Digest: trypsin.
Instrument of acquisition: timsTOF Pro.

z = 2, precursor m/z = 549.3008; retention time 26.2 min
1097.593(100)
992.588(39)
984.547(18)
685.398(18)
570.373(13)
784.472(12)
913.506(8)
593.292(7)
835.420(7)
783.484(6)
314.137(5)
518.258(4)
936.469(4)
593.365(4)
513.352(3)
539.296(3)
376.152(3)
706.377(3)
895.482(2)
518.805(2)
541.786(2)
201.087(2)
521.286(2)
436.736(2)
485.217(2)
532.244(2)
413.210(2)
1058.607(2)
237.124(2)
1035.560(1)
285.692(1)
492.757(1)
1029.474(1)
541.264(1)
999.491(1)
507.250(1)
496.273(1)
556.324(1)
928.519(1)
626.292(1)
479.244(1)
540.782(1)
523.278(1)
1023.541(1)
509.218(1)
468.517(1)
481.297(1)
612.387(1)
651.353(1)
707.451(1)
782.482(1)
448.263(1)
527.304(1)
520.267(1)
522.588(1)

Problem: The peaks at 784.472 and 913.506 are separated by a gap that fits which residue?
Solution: Observed 129.034, residue mass 129.043, matched to glutamate (E).

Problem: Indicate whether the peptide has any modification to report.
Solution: Yes. Modification entry: acetylation on the N-terminus.

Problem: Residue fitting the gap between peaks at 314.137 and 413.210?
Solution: Here the gap is 99.073, a match for valine (V) with its residue mass of 99.068.

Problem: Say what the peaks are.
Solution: y5^2 285.692; b3 314.137; b4 413.210; y4 513.352; prec-17^2 540.782; y5 570.373; y6 685.398; y7 784.472; y8 913.506; y9 984.547; prec 1097.593

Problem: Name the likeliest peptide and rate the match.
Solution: [+42.0106]-AAEVDGPLKR
Match probability: 0.99